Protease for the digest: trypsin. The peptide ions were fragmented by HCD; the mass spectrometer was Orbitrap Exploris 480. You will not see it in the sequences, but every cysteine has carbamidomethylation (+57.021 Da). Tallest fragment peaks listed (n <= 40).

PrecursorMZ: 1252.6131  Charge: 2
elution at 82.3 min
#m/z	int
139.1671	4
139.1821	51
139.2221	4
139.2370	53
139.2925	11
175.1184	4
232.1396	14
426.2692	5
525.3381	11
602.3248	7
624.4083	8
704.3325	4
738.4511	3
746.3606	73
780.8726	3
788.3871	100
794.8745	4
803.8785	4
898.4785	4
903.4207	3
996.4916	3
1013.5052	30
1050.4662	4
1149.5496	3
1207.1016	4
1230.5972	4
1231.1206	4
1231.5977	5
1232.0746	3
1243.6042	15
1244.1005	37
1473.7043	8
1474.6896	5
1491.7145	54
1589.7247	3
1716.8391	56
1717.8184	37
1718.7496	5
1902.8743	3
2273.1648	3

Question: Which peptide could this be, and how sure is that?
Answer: ALIQVVNCN(deam)GERVFDGELQEGR
Conf.: 0.99
Alternative assignments: none

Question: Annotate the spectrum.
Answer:
m/z 175.1184: y1
m/z 232.1396: y2
m/z 426.2692: b4
m/z 525.3381: b5
m/z 602.3248: y5
m/z 624.4083: b6
m/z 738.4511: b7
m/z 746.3606: y13++
m/z 788.3871: y7
m/z 794.8745: y14-H2O++
m/z 803.8785: y14++
m/z 898.4785: b8
m/z 903.4207: y8
m/z 1013.5052: b9
m/z 1149.5496: y10
m/z 1243.6042: precursor-H2O++
m/z 1244.1005: precursor-NH3++
m/z 1473.7043: y13-H2O
m/z 1474.6896: y13-NH3
m/z 1491.7145: y13
m/z 1589.7247: y14-NH3
m/z 1716.8391: b15

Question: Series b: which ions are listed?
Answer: b4, b5, b6, b7, b8, b9 and b15.

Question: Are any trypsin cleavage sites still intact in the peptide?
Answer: It contains 1, located after R12.

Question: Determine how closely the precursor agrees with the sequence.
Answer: -0.4 ppm, based on a calculated m/z of 1252.6135.